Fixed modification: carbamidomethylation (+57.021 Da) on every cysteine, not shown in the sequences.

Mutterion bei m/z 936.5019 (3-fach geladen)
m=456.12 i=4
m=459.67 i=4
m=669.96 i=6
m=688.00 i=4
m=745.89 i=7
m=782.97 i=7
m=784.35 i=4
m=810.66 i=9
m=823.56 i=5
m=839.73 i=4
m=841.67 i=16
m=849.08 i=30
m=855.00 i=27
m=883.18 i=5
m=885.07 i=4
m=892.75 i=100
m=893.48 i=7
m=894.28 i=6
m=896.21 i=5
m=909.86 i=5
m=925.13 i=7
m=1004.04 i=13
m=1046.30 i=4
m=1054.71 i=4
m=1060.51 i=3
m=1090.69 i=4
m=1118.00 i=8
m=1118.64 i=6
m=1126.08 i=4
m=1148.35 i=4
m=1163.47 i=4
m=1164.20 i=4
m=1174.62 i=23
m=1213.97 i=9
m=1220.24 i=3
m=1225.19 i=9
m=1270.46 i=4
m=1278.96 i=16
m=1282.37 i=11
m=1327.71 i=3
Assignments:
- 841.67: b15 2+
- 892.75: y16-H2O 2+ or b24 3+
- 1004.04: b18 2+
- 1060.51: b19 2+
- 1118.00: b20 2+
- 1148.35: y21 2+
- 1174.62: b21 2+
- 1225.19: b22 2+
- 1278.96: y23 2+
- 1282.37: b23 2+
Call: LHVYGEAVHPHEAQLPEVLDITNLI [strong, 90%]
PTMs: none
Chemical formula: C128H199N33O38
Precursor mass error: +6.6 ppm
Bond coverage: 9 of 24
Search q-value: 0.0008
Order not shown by the fragments: L1-H2, V3-Y4, G5-L15, P16-V18

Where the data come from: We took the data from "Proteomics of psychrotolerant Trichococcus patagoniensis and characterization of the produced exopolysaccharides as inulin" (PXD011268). Organism(s): Trichococcus patagoniensis. Recorded for this sample: strain: DSM 18806T; material: cells; treatment: growth at 0 °C; extract: French press lysate, in-gel tryptic digest; fraction: gel slice a. The proteins underwent trypsin digestion. MS2 spectra: CID, acquired on LTQ Orbitrap. Low-resolution MS/MS; allow 0.5 m/z on fragment masses.